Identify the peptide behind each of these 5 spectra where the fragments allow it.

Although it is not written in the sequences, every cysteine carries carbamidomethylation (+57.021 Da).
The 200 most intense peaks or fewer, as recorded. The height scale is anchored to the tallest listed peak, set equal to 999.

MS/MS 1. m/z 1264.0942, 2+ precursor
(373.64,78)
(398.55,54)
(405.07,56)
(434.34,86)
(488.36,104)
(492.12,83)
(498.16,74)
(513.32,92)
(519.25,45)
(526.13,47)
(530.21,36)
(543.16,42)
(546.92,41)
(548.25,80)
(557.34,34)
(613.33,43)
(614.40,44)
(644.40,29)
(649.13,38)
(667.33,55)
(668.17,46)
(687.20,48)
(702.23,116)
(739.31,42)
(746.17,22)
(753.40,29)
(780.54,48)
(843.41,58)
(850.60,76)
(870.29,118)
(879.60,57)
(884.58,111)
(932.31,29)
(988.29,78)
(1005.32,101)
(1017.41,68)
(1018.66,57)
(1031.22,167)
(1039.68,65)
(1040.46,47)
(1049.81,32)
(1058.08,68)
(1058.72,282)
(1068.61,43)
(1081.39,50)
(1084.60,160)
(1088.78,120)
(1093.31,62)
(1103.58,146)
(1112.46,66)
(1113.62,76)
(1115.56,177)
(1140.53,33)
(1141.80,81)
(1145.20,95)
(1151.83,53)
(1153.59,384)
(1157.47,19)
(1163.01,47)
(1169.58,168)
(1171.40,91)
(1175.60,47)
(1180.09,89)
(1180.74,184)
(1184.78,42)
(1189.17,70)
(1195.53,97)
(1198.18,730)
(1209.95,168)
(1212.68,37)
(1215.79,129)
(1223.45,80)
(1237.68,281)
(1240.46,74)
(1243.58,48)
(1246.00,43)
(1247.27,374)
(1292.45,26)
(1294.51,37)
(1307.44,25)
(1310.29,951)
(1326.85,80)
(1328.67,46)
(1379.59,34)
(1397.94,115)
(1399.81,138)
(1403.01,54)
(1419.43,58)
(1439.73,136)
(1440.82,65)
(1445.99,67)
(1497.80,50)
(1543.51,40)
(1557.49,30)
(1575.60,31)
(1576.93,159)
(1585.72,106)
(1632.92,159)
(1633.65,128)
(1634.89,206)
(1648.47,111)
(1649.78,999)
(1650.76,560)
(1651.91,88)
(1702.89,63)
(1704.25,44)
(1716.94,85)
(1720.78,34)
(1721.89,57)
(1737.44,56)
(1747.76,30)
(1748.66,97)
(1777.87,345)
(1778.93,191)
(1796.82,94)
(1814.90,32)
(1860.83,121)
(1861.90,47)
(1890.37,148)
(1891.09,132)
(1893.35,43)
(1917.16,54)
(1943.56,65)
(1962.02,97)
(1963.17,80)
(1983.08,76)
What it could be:
#1 ADYASELGAPIIMHDYLTGGFTAN - almost certain
Annotation:
- 667.33: y7
- 780.54: y8
- 1058.72: y10
- 1195.53: y11
- 1439.73: y13
- 1649.78: y15
- 1720.78: y16
- 1777.87: y17
- 1891.09: y18
- 1171.40: y22(2+)
- 1088.78: b11
- 1747.76: b16
- 1860.83: b17
- 1962.02: b18
- 1198.18: b23(2+)
- 434.34: y4-18
- 492.12: y5-17
- 548.25: y6-18
- 1632.92: y15-17
- 1702.89: y16-18
- 1153.59: b22-18(2+)
- 850.60: a9
- 1440.82: y13 isotope
- 1650.76: y15 isotope
- 1778.93: y17 isotope
- 1861.90: b17 isotope
- 1963.17: b18 isotope

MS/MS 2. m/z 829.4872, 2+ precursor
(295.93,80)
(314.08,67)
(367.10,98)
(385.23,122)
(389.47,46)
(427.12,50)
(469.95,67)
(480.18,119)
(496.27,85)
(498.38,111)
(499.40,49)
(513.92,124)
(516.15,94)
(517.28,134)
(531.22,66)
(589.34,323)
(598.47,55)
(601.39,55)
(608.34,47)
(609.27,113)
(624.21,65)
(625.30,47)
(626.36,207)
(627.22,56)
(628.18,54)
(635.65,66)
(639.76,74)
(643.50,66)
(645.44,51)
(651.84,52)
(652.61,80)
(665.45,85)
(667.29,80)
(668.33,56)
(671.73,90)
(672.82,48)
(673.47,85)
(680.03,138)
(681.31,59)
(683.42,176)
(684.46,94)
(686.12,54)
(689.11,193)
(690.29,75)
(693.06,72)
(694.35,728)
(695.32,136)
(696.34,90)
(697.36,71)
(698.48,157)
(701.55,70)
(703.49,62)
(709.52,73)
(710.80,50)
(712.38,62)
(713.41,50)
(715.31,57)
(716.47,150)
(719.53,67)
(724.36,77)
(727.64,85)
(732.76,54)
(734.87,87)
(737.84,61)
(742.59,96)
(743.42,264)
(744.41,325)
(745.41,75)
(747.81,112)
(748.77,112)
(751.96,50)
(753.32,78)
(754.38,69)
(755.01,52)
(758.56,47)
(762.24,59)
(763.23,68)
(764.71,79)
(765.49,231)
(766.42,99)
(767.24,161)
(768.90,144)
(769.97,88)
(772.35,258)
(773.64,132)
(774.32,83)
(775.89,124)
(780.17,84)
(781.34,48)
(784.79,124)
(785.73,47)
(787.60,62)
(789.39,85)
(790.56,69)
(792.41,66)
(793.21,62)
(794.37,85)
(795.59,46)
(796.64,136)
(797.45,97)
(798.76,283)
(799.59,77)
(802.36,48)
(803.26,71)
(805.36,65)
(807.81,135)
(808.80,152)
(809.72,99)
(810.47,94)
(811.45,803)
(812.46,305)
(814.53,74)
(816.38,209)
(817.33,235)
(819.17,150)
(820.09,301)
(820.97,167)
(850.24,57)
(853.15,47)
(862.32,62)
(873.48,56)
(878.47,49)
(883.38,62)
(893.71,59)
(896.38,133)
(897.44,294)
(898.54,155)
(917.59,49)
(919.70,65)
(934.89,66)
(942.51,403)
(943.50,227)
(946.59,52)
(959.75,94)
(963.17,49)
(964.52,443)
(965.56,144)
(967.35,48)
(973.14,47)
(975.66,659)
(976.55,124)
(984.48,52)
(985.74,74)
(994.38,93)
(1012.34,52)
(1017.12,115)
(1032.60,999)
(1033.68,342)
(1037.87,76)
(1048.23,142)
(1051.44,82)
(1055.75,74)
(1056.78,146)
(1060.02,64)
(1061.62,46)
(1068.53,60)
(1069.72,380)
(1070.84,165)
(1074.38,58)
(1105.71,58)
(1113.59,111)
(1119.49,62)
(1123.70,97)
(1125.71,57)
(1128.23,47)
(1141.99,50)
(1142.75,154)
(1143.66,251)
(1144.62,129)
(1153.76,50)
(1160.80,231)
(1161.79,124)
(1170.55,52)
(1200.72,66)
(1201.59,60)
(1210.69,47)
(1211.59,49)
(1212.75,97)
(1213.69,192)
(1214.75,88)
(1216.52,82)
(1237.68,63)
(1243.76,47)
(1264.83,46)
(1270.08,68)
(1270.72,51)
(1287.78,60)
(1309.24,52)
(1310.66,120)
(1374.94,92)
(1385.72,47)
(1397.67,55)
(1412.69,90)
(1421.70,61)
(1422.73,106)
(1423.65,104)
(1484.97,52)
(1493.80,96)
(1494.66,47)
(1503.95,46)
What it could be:
#1 SLLALQGPLAPTVLQH - almost certain
Annotation:
- 496.27: y4
- 694.35: y6
- 765.49: y7
- 878.47: y8
- 975.66: y9
- 1032.60: y10
- 1160.80: y11
- 314.08: b3
- 385.23: b4
- 498.38: b5
- 626.36: b6
- 683.42: b7
- 893.71: b9
- 964.52: b10
- 1061.62: b11
- 1374.94: b14
- 1143.66: y11-17
- 367.10: b4-18
- 480.18: b5-18
- 608.34: b6-18
- 609.27: b6-17
- 665.45: b7-18
- 946.59: b10-18
- 1243.76: b13-18
- 1484.97: b15-18
- 598.47: a6
- 820.09: p-18(2+)
- 499.40: b5 isotope
- 627.22: b6 isotope
- 684.46: b7 isotope
- 695.32: y6 isotope
- 766.42: y7 isotope
- 965.56: b10 isotope
- 976.55: y9 isotope
- 1033.68: y10 isotope
- 1161.79: y11 isotope

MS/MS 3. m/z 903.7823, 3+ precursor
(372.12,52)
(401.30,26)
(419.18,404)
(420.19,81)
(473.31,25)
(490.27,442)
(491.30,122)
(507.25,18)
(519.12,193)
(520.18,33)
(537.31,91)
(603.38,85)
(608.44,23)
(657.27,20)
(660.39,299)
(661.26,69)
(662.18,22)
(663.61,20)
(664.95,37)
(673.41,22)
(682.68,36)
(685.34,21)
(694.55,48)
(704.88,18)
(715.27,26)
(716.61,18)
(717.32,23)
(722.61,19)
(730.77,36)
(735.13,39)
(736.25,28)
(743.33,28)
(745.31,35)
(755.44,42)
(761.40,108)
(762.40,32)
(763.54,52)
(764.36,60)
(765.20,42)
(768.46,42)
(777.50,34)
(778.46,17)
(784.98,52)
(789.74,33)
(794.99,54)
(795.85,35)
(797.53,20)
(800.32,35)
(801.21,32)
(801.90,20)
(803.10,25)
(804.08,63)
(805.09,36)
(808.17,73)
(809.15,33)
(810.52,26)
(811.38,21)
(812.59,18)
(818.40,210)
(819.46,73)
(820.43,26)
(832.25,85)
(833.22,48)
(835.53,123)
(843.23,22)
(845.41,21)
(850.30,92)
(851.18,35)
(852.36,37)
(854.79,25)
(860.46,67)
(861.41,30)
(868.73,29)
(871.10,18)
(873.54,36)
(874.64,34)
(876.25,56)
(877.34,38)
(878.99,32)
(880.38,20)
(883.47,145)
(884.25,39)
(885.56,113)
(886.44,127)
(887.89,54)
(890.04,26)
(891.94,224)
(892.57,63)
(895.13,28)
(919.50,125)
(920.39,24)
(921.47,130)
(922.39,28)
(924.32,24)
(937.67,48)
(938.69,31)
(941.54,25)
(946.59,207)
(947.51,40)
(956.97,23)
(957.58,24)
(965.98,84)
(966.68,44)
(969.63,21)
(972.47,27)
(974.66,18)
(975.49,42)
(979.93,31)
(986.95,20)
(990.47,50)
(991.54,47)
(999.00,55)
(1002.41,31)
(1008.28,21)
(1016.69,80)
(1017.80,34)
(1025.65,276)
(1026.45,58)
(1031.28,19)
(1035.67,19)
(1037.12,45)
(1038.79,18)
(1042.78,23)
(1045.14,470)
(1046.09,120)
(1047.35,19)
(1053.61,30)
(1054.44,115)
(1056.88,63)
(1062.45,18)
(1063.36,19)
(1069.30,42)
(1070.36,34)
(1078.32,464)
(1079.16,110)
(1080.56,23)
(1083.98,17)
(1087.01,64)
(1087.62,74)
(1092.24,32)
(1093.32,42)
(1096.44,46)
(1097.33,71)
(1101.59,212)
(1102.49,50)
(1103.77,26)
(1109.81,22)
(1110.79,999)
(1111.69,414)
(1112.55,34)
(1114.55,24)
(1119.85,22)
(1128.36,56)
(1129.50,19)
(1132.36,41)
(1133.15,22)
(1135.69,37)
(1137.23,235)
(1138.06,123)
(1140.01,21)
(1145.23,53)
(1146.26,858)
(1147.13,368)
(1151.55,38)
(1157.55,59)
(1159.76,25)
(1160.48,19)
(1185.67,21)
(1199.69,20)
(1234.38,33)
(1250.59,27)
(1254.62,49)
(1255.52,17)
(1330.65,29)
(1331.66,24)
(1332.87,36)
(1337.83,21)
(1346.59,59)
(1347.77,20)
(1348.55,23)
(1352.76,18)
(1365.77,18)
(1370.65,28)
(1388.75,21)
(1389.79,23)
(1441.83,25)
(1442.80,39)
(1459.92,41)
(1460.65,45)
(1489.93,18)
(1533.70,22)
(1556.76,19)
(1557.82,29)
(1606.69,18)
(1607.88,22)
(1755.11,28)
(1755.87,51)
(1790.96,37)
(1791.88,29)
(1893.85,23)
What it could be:
#1 EMLM[Dioxidation]PTDPNATIIM[Oxidation]LATGTGIAPFR - about even
#2 EM[Dioxidation]LMPTDPNATIIM[Oxidation]LATGTGIAPFR - less likely
Annotation under the best match:
- 419.18: y3
- 490.27: y4
- 603.38: y5
- 660.39: y6
- 761.40: y7
- 818.40: y8
- 919.50: y9
- 990.47: y10
- 1250.59: y12
- 537.31: b4
- 850.30: b7
- 1132.36: b10
- 1346.59: b12
- 1606.69: b14
- 946.59: b17(2+)
- 1025.65: b19(2+)
- 1054.44: b20(2+)
- 1110.79: b21(2+)
- 1146.26: b22(2+)
- 972.47: y10-18
- 921.47: y18-18(2+)
- 1078.32: y21-18(2+)
- 519.12: b4-18
- 717.32: b6-18
- 832.25: b7-18
- 965.98: b18-18(2+)
- 1016.69: b19-18(2+)
- 1045.14: b20-18(2+)
- 1101.59: b21-18(2+)
- 1137.23: b22-18(2+)
- 420.19: y3 isotope
- 491.30: y4 isotope
- 520.18: b4-18 isotope
- 661.26: y6 isotope
- 762.40: y7 isotope
- 819.46: y8 isotope
- 833.22: b7-18 isotope
- 851.18: b7 isotope
- 920.39: y9 isotope
- 1347.77: b12 isotope
- 1607.88: b14 isotope

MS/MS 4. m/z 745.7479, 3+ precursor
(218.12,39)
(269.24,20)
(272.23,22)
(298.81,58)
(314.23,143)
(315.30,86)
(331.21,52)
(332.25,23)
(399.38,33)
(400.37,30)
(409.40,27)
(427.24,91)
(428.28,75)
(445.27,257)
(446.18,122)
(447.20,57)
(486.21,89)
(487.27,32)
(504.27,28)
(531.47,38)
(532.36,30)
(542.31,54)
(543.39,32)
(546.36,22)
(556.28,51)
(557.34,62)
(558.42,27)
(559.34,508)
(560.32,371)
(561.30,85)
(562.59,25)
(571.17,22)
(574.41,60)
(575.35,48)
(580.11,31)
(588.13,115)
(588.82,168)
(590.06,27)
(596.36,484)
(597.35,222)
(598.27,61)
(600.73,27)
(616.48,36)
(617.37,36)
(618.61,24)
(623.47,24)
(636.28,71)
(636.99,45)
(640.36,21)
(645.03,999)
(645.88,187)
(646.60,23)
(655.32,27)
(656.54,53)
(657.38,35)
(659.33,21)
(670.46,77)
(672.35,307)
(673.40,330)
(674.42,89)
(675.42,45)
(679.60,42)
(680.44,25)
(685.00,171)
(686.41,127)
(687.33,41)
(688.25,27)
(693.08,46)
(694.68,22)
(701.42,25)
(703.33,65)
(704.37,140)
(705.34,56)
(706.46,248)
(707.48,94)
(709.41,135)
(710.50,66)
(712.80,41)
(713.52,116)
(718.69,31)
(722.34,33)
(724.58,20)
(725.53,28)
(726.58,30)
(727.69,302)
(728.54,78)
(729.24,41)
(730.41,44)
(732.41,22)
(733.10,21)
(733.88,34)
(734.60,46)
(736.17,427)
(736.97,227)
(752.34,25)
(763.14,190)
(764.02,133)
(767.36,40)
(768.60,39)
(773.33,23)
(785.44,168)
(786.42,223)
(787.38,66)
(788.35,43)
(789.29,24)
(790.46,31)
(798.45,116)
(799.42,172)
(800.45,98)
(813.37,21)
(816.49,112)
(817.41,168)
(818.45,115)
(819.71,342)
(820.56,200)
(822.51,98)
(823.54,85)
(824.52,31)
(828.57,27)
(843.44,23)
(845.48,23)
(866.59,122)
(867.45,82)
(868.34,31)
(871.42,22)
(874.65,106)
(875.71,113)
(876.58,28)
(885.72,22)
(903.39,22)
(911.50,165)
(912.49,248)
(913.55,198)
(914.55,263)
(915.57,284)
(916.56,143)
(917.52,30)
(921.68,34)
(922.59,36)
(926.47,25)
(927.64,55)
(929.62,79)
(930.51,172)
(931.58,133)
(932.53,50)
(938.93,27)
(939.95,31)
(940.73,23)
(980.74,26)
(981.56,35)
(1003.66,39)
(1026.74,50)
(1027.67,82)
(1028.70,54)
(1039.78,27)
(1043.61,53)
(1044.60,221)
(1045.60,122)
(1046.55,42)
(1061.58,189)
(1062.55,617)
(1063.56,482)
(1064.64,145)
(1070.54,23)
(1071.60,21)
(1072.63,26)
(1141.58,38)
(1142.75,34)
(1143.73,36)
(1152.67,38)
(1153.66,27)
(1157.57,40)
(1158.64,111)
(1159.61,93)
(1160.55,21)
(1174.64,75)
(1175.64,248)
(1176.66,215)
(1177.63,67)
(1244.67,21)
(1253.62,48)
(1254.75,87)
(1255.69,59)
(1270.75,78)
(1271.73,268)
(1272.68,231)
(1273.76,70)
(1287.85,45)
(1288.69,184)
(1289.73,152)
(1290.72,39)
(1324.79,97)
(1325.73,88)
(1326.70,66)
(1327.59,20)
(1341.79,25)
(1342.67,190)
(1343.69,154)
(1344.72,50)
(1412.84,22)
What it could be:
#1 DQLEPALVGM[Oxidation]ELVIIPAGVPR selected as M+2 - about even
Annotation:
- 272.23: y2
- 596.36: y6
- 709.41: y7
- 822.51: y8
- 921.68: y9
- 874.65: y17(2+)
- 486.21: b4
- 767.36: b7
- 866.59: b8
- 1070.54: b10
- 706.46: b13(2+)
- 763.14: b14(2+)
- 819.71: b15(2+)
- 487.27: b4 isotope
- 597.35: y6 isotope
- 710.50: y7 isotope
- 867.45: b8 isotope

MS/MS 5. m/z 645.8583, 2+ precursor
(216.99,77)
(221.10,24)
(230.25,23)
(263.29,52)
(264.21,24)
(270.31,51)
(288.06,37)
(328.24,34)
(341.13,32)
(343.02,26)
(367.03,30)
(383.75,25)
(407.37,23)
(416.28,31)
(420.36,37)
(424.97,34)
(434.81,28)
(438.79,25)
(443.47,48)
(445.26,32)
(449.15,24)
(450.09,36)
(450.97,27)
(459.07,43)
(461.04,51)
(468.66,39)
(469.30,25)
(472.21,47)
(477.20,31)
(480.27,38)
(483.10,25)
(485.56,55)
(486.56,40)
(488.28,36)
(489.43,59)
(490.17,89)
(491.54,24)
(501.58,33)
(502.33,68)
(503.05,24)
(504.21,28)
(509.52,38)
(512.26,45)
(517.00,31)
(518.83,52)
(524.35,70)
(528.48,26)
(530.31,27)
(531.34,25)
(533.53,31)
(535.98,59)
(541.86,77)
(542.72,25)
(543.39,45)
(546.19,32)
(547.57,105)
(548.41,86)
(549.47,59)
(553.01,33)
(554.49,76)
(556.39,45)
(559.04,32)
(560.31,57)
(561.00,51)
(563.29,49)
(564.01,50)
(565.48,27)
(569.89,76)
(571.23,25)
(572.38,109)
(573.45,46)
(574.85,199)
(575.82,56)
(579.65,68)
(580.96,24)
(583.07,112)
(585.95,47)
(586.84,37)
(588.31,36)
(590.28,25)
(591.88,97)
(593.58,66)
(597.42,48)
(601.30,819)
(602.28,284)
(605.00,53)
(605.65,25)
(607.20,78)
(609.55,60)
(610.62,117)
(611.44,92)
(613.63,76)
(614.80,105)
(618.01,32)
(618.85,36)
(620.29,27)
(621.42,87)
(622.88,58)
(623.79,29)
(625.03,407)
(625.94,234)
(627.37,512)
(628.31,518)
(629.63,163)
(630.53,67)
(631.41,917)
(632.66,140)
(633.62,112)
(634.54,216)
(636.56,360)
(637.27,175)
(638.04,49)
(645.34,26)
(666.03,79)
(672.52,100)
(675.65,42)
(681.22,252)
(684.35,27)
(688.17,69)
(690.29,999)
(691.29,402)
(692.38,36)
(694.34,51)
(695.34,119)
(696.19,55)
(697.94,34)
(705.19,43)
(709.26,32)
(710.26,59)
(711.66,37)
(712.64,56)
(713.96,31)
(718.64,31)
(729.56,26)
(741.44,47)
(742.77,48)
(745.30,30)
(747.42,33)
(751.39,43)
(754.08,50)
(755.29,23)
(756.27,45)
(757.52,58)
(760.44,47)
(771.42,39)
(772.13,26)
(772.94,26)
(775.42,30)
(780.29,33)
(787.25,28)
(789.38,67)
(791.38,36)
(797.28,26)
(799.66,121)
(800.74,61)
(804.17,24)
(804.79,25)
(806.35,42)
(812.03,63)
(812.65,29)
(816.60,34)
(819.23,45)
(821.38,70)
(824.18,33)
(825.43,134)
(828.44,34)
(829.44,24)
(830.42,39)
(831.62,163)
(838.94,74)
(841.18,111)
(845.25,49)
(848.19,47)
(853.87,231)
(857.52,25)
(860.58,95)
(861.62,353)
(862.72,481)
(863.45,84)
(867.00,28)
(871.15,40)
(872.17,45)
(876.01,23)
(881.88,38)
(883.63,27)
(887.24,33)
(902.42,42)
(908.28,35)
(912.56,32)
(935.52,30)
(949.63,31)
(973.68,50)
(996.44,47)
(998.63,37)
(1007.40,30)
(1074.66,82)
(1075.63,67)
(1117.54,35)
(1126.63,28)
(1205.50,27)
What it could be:
#1 AVLFAVPGAFTPT - almost certain
Annotation:
- 690.29: y7
- 789.38: y8
- 860.58: y9
- 502.33: b5
- 601.30: b6
- 1074.66: b11
- 636.56: p-18(2+)
- 602.28: b6 isotope
- 691.29: y7 isotope
- 1075.63: b11 isotope

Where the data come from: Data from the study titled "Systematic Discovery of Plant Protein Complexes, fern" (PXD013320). Sample origin: Ceratopteris richardii. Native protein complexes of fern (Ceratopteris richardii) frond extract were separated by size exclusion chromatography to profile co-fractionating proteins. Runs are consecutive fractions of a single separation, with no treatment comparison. Protease used: trypsin. Run on Orbitrap Fusion. Fragments were measured at unit resolution, so match them within 0.5 m/z.